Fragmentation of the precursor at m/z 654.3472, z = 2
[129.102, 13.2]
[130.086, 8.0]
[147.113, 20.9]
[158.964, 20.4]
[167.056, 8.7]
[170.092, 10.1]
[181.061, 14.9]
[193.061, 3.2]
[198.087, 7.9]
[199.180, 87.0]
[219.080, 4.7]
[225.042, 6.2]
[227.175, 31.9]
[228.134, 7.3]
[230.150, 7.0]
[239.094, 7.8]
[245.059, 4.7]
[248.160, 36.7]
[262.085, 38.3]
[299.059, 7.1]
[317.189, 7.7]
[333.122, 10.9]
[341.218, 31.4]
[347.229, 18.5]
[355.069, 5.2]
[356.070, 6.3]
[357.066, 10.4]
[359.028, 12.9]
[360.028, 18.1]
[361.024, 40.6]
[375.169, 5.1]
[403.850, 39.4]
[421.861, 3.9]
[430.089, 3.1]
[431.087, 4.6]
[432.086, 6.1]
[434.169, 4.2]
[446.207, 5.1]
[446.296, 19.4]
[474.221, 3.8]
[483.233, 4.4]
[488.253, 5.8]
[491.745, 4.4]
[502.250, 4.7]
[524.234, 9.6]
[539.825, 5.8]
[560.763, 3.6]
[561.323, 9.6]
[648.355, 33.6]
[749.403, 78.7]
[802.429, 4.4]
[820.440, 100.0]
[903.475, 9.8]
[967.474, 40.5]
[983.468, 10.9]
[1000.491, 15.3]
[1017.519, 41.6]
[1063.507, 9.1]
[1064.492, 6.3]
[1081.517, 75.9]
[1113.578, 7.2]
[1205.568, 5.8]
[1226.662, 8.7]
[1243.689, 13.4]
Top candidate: LLNM(+15.99)ATSDVVTK (0.99)
Modified residues: oxidation on M4
Molecular formula: C55H98N14O20S
Calculated monoisotopic mass: 1306.6803 Da
Matched intensity: 69%
Bonds covered: 10 of 11
Source protein: Uncharacterized protein (NVIE_024760, A0A060HTE5)
Organism: Nitrososphaera viennensis
Order not shown by the fragments: none
Assignments:
[129.102, 13.2] = y1-H2O
[130.086, 8.0] = y1-NH3
[147.113, 20.9] = y1
[158.964, 20.4] = n/a
[167.056, 8.7] = n/a
[170.092, 10.1] = n/a
[181.061, 14.9] = n/a
[193.061, 3.2] = n/a
[198.087, 7.9] = n/a
[199.180, 87.0] = a2
[219.080, 4.7] = internal M(+15.99)A
[225.042, 6.2] = n/a
[227.175, 31.9] = b2
[228.134, 7.3] = internal LN
[230.150, 7.0] = y2-H2O
[239.094, 7.8] = n/a
[245.059, 4.7] = n/a
[248.160, 36.7] = y2
[262.085, 38.3] = internal NM(+15.99)
[299.059, 7.1] = n/a
[317.189, 7.7] = n/a
[333.122, 10.9] = internal NM(+15.99)A
[341.218, 31.4] = b3
[347.229, 18.5] = y3
[355.069, 5.2] = n/a
[356.070, 6.3] = n/a
[357.066, 10.4] = n/a
[359.028, 12.9] = n/a
[360.028, 18.1] = n/a
[361.024, 40.6] = n/a
[375.169, 5.1] = internal LNM(+15.99)
[403.850, 39.4] = n/a
[421.861, 3.9] = n/a
[430.089, 3.1] = n/a
[431.087, 4.6] = n/a
[432.086, 6.1] = n/a
[434.169, 4.2] = internal NM(+15.99)AT
[446.207, 5.1] = internal LNM(+15.99)A
[446.296, 19.4] = y4
[474.221, 3.8] = n/a
[483.233, 4.4] = n/a
[488.253, 5.8] = b4
[491.745, 4.4] = n/a
[502.250, 4.7] = n/a
[524.234, 9.6] = n/a
[539.825, 5.8] = n/a
[560.763, 3.6] = n/a
[561.323, 9.6] = y5
[648.355, 33.6] = y6
[749.403, 78.7] = y7
[802.429, 4.4] = y8-H2O
[820.440, 100.0] = y8
[903.475, 9.8] = y9-CH4SO
[967.474, 40.5] = y9
[983.468, 10.9] = n/a
[1000.491, 15.3] = n/a
[1017.519, 41.6] = y10-CH4SO
[1063.507, 9.1] = y10-H2O
[1064.492, 6.3] = y10-NH3
[1081.517, 75.9] = y10
[1113.578, 7.2] = n/a
[1205.568, 5.8] = n/a
[1226.662, 8.7] = n/a
[1243.689, 13.4] = n/a

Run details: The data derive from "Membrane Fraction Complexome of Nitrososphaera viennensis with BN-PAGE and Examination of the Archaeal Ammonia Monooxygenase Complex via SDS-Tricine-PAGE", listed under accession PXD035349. Sampled organism(s): Nitrososphaera viennensis EN76. The sample: strain: EN76; material: membrane fraction; medium: freshwater medium with ammonium chloride and pyruvate; setting: continuous bioreactor culture; extract: n-dodecyl-beta-D-maltoside solubilised membrane proteins, gel bands. Enzyme: trypsin. The mass spectrometer used for acquisition was Q Exactive HF. These are deconvoluted peaks, so an ion of higher charge, the precursor included, can appear at its 1+ m/z.